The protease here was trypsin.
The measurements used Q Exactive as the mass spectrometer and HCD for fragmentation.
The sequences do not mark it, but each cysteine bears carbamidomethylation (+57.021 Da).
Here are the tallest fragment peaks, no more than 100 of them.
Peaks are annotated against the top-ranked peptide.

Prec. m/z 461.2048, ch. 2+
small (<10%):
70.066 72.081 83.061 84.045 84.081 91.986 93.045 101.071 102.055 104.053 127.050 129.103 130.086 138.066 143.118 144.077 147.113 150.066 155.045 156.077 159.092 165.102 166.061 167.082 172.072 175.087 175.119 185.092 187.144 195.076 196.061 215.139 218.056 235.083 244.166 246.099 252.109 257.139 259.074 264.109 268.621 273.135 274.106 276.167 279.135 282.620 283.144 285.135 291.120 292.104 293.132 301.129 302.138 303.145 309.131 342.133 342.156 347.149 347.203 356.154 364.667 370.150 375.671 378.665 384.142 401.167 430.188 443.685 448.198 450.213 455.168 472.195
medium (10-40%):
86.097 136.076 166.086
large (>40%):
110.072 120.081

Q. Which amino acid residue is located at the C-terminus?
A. The residue is phenylalanine (F).

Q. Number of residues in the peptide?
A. 7 amino acid residues.

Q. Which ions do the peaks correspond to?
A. 110.072 = imm. H | 120.081 = imm. F | 136.076 = imm. Y | 166.086 = y1 | 303.145 = y2 | 285.135 = y2-H2O | 292.104 = b3-NH3 | 155.045 = b2-NH3 | 291.120 = b3-H2O | 309.131 = b3 | 172.072 = b2 | 448.198 = internal HYF | 375.671 = y5(2+) | 301.129 = b5-H2O(2+) | 370.150 = b6-NH3(2+) | 455.168 = b4-NH3 | 378.665 = b6(2+) | 472.195 = b4 | 252.109 = internal NH | 450.213 = y3 | 144.077 = a2

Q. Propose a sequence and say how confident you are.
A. GNHYFHF (prob. 0.85)

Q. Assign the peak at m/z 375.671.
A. The signal at m/z 375.671 is annotated y5(2+): the last 5 residues (HYFHF), charge 2+.

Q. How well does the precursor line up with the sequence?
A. Since the calculated m/z is 461.2037, the error works out to +2.3 ppm.

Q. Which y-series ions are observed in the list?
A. y1, y2, y3 and y5.